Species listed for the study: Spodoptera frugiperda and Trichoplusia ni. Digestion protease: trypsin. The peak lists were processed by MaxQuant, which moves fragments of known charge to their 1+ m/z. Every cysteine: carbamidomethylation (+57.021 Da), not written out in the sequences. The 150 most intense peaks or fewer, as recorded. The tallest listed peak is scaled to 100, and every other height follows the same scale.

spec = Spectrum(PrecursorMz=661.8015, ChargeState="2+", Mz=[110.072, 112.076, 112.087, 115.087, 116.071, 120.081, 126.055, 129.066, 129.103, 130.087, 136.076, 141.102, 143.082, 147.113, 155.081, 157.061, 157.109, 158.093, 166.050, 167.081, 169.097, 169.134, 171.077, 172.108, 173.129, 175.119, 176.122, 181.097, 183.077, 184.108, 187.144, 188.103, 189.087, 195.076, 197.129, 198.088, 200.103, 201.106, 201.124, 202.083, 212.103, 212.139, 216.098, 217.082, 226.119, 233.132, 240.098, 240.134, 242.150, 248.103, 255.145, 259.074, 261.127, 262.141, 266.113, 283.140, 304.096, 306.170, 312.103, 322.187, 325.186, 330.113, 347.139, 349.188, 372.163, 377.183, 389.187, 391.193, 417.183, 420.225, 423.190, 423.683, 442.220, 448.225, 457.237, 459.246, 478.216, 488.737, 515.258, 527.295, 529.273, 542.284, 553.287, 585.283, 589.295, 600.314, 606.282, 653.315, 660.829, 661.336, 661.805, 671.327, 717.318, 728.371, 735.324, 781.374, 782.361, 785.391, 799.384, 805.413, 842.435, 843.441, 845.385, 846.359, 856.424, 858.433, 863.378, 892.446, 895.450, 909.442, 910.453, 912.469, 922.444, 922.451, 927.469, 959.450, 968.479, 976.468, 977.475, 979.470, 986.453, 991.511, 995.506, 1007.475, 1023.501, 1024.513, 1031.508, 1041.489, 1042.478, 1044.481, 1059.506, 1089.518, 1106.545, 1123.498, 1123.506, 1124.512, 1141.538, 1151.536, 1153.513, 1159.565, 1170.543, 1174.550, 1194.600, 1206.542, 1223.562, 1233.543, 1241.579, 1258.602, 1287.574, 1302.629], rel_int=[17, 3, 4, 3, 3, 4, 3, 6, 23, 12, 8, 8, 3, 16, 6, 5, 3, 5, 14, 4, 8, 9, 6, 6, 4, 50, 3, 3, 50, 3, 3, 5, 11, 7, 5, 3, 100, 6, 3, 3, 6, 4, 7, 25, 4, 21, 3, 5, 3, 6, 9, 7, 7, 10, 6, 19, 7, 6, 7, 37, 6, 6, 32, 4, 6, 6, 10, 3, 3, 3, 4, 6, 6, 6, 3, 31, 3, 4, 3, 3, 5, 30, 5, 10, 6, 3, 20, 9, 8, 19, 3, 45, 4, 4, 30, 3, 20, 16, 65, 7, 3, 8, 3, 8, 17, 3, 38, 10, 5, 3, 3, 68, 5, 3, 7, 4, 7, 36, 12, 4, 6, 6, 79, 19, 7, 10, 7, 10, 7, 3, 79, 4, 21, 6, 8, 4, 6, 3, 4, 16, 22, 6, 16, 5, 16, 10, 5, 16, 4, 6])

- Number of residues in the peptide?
  10 residues in total.

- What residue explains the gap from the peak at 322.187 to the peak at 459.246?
  The peaks are 137.059 apart, matching histidine (H) with residue mass 137.059.

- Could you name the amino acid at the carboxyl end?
  Arginine (R).

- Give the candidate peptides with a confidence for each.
  AQM[Oxidation]LQEM[Oxidation]HFR
Certainty: secure, 99%
Not ruled out: none

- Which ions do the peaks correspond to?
  200.103 -> b2; 1059.506 -> y8-CH4SO; 912.469 -> y7-CH4SO; 799.384 -> y6-CH4SO; 183.077 -> b2-NH3; 175.119 -> y1; 671.327 -> y5-CH4SO; 863.378 -> y6; 322.187 -> y2; 976.468 -> y7; 347.139 -> b3; 459.246 -> y3; 735.324 -> y5; 542.284 -> y4-CH4SO; 606.282 -> y4; 283.140 -> b3-CH4SO; 110.072 -> imm. H; 977.475 -> y7 M+1; 1233.543 -> y9-H2O; 389.187 -> int QM[Oxidation]L; 1123.506 -> y8; 172.108 -> a2; 330.113 -> b3-NH3; 201.106 -> b2 M+1; 423.683 -> y6-NH3²⁺; 158.093 -> y1-NH3; 423.190 -> y6-H2O²⁺; 717.318 -> b6; 120.081 -> imm. F; 488.737 -> y7²⁺; 112.087 -> imm. R-NH3; 1124.512 -> y8 M+1; 157.109 -> y1-H2O; 661.805 -> precursor²⁺; 176.122 -> y1 M+1

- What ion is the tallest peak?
  Identity of m/z 200.103: b2 - the first 2 residues (AQ), charge 1+.

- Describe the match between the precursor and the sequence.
  The theoretical m/z is 661.8026, which gives an error of -1.7 ppm.

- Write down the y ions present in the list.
  y1, y2, y3, y4, y5, y6, y7 and y8.